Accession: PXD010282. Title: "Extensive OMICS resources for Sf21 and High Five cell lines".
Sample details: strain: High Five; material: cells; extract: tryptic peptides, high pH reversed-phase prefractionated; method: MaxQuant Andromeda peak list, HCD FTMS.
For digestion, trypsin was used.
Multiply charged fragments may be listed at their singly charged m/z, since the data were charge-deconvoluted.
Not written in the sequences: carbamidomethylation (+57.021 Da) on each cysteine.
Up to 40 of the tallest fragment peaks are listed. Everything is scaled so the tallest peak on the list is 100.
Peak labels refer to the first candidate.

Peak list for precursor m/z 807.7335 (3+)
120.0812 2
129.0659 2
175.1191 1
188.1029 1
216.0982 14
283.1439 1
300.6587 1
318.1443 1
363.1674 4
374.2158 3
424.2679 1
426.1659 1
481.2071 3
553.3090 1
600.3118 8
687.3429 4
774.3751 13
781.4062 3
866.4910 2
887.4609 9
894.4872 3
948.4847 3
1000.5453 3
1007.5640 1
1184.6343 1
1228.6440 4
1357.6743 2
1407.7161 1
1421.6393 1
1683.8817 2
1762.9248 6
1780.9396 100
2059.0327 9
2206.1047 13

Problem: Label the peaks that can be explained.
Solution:
120.0812,immonium F
129.0659,int AG
175.1191,y1
188.1029,a2
216.0982,b2
300.6587,y6++
363.1674,b3
374.2158,y4
424.2679,int PGLR
426.1659,int FYD
553.3090,int PGLRE
600.3118,y6
687.3429,y7
774.3751,y8
887.4609,y9
948.4847,y18++
1000.5453,y10
1228.6440,y12
1357.6743,y13
1421.6393,b12
1683.8817,y16
1762.9248,y17-H2O
1780.9396,y17
2059.0327,y19
2206.1047,y20

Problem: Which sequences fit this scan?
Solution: TNFYDPGLREPMIISSPEAGAR - 99%

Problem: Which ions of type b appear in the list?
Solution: b2, b3 and b12.

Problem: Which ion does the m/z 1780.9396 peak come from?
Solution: Ion y17 is the peak at m/z 1780.9396: the last 17 residues (PGLREPMIISSPEAGAR), charge 1+.

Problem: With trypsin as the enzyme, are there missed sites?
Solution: Yes: after R9 (1 in all).